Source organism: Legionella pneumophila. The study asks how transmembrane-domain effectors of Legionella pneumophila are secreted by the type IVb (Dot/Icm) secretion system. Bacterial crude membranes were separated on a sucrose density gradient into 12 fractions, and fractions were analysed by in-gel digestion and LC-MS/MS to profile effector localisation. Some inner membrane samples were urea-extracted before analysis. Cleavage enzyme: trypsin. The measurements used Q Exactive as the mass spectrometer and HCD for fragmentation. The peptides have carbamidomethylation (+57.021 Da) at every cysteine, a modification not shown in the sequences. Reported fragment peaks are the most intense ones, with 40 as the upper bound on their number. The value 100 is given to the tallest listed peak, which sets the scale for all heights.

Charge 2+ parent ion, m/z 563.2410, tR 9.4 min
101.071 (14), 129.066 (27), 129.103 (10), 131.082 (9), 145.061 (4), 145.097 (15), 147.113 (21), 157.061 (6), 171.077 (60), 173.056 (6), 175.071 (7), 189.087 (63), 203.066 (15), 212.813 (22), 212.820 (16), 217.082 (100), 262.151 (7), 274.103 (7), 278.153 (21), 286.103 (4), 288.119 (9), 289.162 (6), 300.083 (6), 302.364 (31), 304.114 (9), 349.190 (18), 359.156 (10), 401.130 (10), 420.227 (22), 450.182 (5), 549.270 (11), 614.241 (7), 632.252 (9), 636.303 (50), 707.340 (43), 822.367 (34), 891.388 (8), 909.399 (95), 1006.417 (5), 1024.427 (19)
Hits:
#1 TDSDASEAAMK (prob. 99%)
Modified residues: none; Cleavages seen: 10 of 10; Protein: NADH-quinone oxidoreductase subunit N (nuoN, A0AAN5T016)
Peaks accounted for:
| m/z | ion |
|---|---|
| 129.10 | y(1)-H2O |
| 147.11 | y(1) |
| 175.07 | int(DS-CO) |
| 189.09 | a(2) |
| 203.07 | int(DS) |
| 217.08 | b(2) |
| 274.10 | int(SDA) |
| 278.15 | y(2) |
| 286.10 | b(3)-H2O |
| 288.12 | int(ASE) |
| 304.11 | b(3) |
| 349.19 | y(3) |
| 359.16 | int(ASEA) |
| 401.13 | b(4)-H2O |
| 420.23 | y(4) |
| 549.27 | y(5) |
| 636.30 | y(6) |
| 707.34 | y(7) |
| 822.37 | y(8) |
| 891.39 | y(9)-H2O |
| 909.40 | y(9) |
| 1006.42 | y(10)-H2O |
| 1024.43 | y(10) |